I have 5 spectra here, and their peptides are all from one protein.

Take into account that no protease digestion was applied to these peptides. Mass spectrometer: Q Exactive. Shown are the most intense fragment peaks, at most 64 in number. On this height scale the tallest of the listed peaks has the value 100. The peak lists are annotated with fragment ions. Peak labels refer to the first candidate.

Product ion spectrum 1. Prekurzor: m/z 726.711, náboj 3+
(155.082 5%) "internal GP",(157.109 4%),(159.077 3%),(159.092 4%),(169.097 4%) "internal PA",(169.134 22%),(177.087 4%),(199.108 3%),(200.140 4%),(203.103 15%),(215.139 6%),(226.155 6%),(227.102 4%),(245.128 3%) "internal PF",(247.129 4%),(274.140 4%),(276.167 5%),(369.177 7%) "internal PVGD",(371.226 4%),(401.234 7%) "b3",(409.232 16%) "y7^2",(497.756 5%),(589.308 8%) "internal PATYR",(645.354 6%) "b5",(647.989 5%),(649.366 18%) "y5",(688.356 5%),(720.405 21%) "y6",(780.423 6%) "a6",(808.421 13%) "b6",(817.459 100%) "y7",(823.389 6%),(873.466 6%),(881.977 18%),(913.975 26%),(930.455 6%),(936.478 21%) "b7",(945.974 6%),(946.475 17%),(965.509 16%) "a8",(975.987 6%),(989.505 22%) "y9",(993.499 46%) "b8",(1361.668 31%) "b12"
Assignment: IMRPFYQGPVGDPATYRLP
P(correct): 99%
Runners-up: nothing close

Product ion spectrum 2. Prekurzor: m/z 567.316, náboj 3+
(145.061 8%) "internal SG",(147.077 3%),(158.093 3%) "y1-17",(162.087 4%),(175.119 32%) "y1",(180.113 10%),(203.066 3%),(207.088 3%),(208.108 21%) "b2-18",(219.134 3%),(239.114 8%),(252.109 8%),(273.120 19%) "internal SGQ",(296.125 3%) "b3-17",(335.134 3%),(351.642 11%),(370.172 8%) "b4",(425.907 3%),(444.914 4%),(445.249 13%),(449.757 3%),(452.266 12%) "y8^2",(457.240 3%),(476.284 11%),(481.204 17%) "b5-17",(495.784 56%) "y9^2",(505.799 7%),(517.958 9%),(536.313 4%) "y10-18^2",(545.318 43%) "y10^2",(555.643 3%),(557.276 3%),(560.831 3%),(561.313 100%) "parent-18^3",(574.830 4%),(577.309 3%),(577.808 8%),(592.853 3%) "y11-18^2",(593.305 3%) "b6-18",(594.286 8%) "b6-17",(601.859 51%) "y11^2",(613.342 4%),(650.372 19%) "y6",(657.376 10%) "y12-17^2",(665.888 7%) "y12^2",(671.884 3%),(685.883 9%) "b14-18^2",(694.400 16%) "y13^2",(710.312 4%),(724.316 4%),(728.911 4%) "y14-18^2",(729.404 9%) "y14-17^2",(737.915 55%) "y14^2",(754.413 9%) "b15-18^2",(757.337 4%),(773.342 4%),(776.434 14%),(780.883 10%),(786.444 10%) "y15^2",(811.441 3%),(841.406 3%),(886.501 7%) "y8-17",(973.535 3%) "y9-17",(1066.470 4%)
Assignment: QPSGQLVSPRPAGLHR
P(correct): 99%
Runners-up: nothing close

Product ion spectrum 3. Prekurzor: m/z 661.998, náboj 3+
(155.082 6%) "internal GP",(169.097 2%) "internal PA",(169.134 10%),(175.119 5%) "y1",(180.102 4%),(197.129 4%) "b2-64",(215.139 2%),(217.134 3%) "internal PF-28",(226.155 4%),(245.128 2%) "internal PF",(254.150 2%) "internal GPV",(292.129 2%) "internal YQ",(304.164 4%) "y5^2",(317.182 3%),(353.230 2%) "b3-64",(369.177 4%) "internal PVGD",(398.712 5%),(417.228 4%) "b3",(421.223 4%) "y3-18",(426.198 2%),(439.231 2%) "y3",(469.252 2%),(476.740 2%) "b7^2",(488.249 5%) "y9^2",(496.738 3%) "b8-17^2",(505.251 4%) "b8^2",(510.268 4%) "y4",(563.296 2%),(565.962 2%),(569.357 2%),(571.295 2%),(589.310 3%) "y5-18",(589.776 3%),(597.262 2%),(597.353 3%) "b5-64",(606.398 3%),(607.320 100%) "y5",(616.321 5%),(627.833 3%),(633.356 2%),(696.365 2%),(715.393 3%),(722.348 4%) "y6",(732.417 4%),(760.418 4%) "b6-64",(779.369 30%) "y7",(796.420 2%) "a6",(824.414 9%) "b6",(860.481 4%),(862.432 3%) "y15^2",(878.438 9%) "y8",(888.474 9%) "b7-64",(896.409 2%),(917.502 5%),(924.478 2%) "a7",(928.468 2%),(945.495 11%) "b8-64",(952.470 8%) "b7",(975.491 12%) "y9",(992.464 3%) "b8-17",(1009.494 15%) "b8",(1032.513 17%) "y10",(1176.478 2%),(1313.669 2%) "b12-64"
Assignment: IM[+15.9949]RPFYQGPVGDPATYR
P(correct): 99%
Runners-up: nothing close

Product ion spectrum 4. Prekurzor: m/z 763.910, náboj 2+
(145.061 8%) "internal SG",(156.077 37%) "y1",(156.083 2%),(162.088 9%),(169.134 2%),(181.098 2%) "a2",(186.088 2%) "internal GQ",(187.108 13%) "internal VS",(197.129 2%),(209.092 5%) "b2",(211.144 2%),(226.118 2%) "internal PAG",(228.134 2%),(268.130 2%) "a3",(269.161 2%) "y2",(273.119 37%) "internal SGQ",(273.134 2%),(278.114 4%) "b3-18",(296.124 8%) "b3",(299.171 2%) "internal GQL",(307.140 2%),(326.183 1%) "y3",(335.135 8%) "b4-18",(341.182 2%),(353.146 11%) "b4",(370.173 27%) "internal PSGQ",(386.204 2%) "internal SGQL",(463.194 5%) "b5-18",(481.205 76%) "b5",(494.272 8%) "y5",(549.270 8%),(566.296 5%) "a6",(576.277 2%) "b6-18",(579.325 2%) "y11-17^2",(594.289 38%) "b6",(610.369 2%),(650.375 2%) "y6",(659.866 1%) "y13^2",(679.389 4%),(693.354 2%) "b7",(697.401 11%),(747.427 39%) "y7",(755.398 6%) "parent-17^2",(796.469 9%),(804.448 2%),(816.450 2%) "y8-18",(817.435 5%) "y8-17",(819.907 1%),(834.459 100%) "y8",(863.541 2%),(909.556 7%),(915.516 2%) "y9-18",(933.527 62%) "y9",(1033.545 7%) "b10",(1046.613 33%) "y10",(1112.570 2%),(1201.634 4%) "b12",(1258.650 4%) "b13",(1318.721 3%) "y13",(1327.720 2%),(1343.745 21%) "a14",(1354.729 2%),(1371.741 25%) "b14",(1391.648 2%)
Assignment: [-17.0265]-QPSGQLVSPRPAGLH
P(correct): 99%
Runners-up: nothing close

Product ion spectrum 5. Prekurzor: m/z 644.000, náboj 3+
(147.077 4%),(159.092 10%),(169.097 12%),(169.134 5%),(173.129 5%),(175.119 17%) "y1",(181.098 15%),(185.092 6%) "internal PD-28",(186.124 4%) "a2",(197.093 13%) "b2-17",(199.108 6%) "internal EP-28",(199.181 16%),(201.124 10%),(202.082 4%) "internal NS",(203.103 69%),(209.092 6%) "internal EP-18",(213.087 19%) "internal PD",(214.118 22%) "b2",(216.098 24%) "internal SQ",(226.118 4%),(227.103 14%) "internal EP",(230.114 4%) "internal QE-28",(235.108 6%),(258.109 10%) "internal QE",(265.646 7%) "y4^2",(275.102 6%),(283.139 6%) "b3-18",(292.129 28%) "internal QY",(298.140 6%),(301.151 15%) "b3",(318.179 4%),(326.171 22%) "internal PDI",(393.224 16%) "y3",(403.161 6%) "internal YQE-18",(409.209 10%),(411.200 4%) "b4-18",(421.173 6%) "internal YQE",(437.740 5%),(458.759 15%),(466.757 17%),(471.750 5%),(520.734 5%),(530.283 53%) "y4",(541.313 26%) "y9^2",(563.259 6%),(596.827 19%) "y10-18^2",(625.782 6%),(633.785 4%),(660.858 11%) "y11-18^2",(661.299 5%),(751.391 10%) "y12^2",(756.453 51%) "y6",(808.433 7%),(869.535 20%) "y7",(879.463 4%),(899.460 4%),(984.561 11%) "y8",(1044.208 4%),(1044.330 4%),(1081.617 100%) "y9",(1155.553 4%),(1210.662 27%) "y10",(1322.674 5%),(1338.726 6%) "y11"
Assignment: VNSQYQEPDIIIHFAR
P(correct): 99%
Runners-up: nothing close

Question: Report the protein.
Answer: Matrix metalloproteinase-25 (Mmp25, Q3U435, Mus musculus).

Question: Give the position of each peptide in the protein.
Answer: VNSQYQEPDIIIHFAR (215-230), IMRPFYQGPVGDPATYR (304-320), IMRPFYQGPVGDPATYRLP (304-322), QPSGQLVSPRPAGLH (397-411), QPSGQLVSPRPAGLHR (397-412).

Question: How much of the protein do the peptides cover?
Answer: 51/615 residues (8%).